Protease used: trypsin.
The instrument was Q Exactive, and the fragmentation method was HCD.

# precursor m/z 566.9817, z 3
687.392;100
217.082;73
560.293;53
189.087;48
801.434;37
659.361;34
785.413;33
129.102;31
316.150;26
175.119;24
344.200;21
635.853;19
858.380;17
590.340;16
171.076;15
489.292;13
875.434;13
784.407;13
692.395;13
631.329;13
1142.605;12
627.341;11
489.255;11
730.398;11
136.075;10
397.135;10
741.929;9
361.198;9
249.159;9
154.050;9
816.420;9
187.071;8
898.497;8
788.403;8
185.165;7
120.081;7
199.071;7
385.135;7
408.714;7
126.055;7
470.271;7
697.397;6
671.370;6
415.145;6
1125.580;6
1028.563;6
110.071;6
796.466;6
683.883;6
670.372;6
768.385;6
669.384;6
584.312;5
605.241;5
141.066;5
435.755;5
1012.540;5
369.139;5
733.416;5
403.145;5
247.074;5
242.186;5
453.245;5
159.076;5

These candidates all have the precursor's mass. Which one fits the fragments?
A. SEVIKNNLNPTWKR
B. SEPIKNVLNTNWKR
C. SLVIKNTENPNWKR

Choice A, SEVIKNNLNPTWKR. Tally of matched b and y ions: 17 for A, 4 for B and 2 for C.

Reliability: 99%
Fragment assignments: 687.392 y5, 217.082 b2, 189.087 a2, 801.434 y6, 785.413 b7, 316.150 b3, 175.119 y1, 344.200 y5^2+, 635.853 y10^2+, 590.340 y4, 489.292 y3, 784.407 y6-NH3, 692.395 y11^2+, 1142.605 y9, 627.341 y10-NH3^2+, 741.929 y12^2+, 898.497 b8, 199.071 b2-H2O, 470.271 int IKNN, 671.370 b6, 1125.580 y9-NH3, 1028.563 y8, 683.883 y11-NH3^2+, 768.385 b7-NH3, 669.384 y5-H2O, 1012.540 b9, 733.416 y12-NH3^2+, 242.186 int IK